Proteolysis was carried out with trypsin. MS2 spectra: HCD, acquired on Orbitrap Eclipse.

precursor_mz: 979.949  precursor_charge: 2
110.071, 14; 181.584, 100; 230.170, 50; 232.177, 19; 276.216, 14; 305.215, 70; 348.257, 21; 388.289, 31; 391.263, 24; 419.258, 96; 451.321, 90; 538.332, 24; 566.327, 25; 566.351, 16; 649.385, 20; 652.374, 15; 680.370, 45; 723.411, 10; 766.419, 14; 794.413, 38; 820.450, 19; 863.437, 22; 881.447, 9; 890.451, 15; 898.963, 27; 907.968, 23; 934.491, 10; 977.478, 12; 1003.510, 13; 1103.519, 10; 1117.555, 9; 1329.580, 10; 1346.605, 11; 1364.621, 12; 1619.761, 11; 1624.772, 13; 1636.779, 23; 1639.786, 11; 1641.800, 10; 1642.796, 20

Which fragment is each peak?
y(1) = 451.321, y(2) = 566.351, b(1) = 419.258, b(2) = 566.327, b(3) = 680.370, b(4) = 794.413, y(3)-CH4SO = 649.385, y(5)-CH4SO = 820.450, y(6)-CH4SO = 934.491, y(9)-CH4SO = 1329.580, b(5)-H3PO4 = 863.437, b(6)-H3PO4 = 977.478, a(1) = 391.263, a(2) = 538.332, a(3) = 652.374, a(4) = 766.419, intact tag = 305.215

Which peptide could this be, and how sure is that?
* [TMTpro]-NFNNS[Phospho]NGNM[Oxidation]DK[TMTpro] - 99%

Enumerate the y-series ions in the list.
y1 and y2.

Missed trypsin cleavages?
Zero missed sites.